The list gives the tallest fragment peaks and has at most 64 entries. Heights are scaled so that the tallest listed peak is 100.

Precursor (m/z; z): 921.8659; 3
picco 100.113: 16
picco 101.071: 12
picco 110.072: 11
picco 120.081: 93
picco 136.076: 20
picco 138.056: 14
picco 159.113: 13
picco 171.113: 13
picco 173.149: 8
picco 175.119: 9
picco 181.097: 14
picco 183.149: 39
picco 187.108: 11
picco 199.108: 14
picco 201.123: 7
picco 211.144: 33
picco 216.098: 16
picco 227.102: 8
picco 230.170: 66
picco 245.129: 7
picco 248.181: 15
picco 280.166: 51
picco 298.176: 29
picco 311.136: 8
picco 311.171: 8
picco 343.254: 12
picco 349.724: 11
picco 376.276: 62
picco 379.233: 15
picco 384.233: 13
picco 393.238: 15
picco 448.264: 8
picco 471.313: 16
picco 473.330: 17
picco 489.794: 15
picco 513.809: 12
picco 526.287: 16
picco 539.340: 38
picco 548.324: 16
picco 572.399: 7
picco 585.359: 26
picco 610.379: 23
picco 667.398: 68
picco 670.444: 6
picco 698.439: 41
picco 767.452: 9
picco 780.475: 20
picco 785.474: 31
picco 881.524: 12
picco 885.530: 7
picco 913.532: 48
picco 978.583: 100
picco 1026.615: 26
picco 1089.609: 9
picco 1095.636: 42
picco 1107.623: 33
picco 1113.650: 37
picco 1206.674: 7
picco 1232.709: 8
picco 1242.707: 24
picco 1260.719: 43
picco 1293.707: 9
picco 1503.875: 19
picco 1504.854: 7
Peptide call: [TMT6plex]-LQGGLSQLSFPLSVEPTLGAYK[TMT6plex] (confident, 99%)
Formula: C122[13C]8H209N27[15N]2O36 | Precursor error: +4.9 ppm | Cleavages seen: 17 of 21 | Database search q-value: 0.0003
Matched peaks: imm. Q (101.07) | imm. F (120.08) | imm. Y (136.08) | internal SV-CO (159.11) | internal GL (171.11) | internal PT-H2O (181.10) | internal PL-CO (183.15) | internal SV (187.11) | internal PT (199.11) | internal LS (201.12) | internal PL (211.14) | internal SQ (216.10) | internal EP (227.10) | tag ion (230.17) | internal FP (245.13) | internal PLS-H2O (280.17) | internal PLS (298.18) | b_1+ (343.25) | y_1+ (376.28) | b_2+ (471.31) | y_7++ (489.79) | internal PLSVE (526.29) | y_2+ (539.34) | b_4+ (585.36) | y_3+ (610.38) | y_4+ (667.40) | a_5+ (670.44) | b_5+ (698.44) | y_5+ (780.48) | b_6+ (785.47) | y_6+ (881.52) | b_7+ (913.53) | y_7+ (978.58) | b_8+ (1026.62) | y_8-H2O+ (1089.61) | b_9-H2O+ (1095.64) | y_8+ (1107.62) | b_9+ (1113.65) | b_10-H2O+ (1242.71) | b_10+ (1260.72) | y_12+ (1503.88)

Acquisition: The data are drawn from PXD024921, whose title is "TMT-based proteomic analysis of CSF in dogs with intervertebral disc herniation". Source species: Canis lupus familiaris. The study profiles cerebrospinal fluid proteins in dogs with intervertebral disc herniation and in healthy control dogs, to find disease-related proteins and pathways. Nine affected and six healthy dogs were labelled with TMT 10-plex across two multiplexed experiments, each including a pooled internal standard. Metabolomics was done separately. Experimental condition: material: cerebrospinal fluid; multiplexed groups: intervertebral disc herniation and healthy control, with pooled internal standard. Protease used: trypsin. The mass spectrometer used for acquisition was Q Exactive Plus.